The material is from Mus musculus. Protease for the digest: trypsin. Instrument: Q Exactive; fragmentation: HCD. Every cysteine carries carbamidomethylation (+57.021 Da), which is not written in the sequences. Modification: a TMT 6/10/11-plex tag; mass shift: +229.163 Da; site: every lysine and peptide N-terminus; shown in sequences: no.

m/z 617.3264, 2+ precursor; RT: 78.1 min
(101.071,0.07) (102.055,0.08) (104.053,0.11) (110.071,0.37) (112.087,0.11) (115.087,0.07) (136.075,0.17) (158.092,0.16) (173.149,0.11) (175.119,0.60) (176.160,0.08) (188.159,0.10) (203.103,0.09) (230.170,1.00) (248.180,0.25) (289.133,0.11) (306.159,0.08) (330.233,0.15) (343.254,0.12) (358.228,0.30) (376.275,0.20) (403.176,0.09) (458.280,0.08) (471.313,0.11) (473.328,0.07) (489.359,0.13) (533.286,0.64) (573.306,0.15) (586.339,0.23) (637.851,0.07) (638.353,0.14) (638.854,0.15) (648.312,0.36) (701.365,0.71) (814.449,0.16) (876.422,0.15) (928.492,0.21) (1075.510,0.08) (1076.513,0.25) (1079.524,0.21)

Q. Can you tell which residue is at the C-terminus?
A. Residue: arginine (R).

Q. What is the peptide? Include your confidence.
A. QLDDLNMR 99%

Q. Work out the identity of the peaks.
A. 101.071: Q immonium, 104.053: M immonium, 112.087: R-NH3 immonium, 158.092: y1-NH3, 175.119: y1, 230.170: intact tag, 289.133: y2-NH3, 306.159: y2, 330.233: a1, 358.228: b1, 403.176: y3-NH3, 471.313: b2, 533.286: y4, 586.339: b3, 648.312: y5, 701.365: b4, 814.449: b5, 876.422: y7, 928.492: b6

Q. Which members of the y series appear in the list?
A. y1, y2, y4, y5 and y7.